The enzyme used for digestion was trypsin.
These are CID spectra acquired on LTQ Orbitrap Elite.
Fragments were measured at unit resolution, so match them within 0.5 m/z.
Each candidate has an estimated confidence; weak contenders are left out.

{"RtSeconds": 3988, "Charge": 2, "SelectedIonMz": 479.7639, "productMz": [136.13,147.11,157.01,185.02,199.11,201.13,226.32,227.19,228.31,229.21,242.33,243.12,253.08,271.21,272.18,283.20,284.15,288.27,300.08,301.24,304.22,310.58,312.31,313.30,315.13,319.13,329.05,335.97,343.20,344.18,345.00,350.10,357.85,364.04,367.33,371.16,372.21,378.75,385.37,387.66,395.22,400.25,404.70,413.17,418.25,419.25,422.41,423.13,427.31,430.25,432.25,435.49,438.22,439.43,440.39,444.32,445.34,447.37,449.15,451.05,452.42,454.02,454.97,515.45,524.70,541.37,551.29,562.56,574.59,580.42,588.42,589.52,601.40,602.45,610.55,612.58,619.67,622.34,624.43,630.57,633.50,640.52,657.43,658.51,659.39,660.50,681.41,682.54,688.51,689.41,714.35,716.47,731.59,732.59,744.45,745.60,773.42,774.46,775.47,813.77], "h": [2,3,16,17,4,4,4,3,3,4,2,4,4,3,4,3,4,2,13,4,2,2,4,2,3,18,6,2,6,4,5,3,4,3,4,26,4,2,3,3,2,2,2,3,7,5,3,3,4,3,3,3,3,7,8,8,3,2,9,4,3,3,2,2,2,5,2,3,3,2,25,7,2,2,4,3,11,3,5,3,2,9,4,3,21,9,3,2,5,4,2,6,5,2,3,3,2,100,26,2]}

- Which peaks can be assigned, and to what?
  y1 at 147.11; a2 at 157.01; b2 at 185.02; a3 at 272.18; b3 at 300.08; y3 at 319.13; a4 at 343.20; b4 at 371.16; b4 M+1 at 372.21; y4-18 at 400.25; y4 at 418.25; b6 at 541.37; y6 at 588.42; y6 M+1 at 589.52; b7-18 at 622.34; b7 at 640.52; y7 at 659.39; y7 M+1 at 660.50; y8 at 774.46; y8 M+1 at 775.47

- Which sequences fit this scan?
  ALDALGVGDK [99%]

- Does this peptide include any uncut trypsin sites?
  No missed sites.